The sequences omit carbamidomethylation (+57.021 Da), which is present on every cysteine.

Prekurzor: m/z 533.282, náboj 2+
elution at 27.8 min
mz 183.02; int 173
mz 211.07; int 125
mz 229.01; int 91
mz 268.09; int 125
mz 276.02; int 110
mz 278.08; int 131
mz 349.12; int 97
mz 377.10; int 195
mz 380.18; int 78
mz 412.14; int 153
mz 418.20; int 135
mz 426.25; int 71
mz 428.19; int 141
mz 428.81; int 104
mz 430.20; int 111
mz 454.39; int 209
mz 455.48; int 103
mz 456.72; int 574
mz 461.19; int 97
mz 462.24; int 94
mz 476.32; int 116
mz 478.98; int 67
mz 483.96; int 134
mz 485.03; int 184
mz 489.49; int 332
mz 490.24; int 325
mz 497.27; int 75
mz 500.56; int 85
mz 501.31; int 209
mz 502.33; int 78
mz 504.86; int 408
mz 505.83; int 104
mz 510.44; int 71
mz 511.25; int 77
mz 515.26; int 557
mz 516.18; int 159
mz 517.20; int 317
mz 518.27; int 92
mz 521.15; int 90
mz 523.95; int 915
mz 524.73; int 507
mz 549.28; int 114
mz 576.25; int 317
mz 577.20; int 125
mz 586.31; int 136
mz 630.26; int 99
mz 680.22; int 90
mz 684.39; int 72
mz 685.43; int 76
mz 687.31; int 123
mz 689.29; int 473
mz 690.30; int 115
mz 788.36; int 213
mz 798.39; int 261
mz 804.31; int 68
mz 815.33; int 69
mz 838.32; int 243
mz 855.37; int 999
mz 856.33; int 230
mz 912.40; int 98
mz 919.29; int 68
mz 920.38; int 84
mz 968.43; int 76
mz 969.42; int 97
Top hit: NYVLSAGVDK (prob. 99%)
Calculated monoisotopic mass: 1064.5502 Da | Cleavages seen: 7 of 9 | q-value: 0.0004 | Stretches of unproven order: S5-A6, G7-V8
What each peak is:
418.20	y4
576.25	y6
689.29	y7
788.36	y8
476.32	y9^2
278.08	b2
377.10	b3
804.31	b8
919.29	b9
630.26	b6-H2O
687.31	b7-H2O
349.12	a3
549.28	a5
523.95	parent-H2O^2
690.30	y7 M+1

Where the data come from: MS/MS on Orbitrap Fusion ETD, fragmentation by CID. Low-resolution MS/MS; allow 0.5 m/z on fragment masses. No biological sample was used; the peptides were synthesised.